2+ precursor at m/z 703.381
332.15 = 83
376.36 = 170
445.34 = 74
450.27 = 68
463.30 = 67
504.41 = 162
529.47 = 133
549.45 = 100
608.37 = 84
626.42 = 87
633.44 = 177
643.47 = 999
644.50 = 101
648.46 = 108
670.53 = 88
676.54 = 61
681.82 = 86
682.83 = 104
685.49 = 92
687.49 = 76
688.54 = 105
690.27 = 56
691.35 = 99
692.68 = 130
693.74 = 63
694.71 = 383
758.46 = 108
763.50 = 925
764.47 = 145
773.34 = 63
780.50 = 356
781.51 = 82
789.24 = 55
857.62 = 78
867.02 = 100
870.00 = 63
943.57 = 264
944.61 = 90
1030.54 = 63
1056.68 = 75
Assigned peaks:
m/z 763.50: y4-NH3
m/z 694.71: parent-H2O^2+
m/z 780.50: y4
m/z 943.57: y5
m/z 633.44: y3
m/z 376.36: y1
m/z 504.41: y2
m/z 764.47: y4-NH3 13C
m/z 944.61: y5 13C
m/z 626.42: b5
m/z 608.37: b5-H2O
m/z 332.15: b3-H2O
m/z 781.51: y4 13C
m/z 1056.68: y6
m/z 445.34: b4-H2O
m/z 463.30: b4
m/z 1030.54: b8
m/z 773.34: b6
Ranked matches:
1. YSVLYFEQK[TMT6plex] (confident)
PTMs: a TMT 6/10/11-plex tag on K9
Molecular formula: C65[13C]4H101N12[15N]O18
Calculated mass: 1404.7492 Da
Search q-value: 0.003
Order not shown by the fragments: Y1-V3

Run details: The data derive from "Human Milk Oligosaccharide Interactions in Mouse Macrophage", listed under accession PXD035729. Species sampled: Mus musculus. The sample: strain: RAW 264.7; material: macrophage cells; extract: streptavidin enrichment of probe-crosslinked proteins. Proteins were digested with trypsin. Fragmentation was carried out by CID. MS2 resolution: low (0.5 m/z tolerance).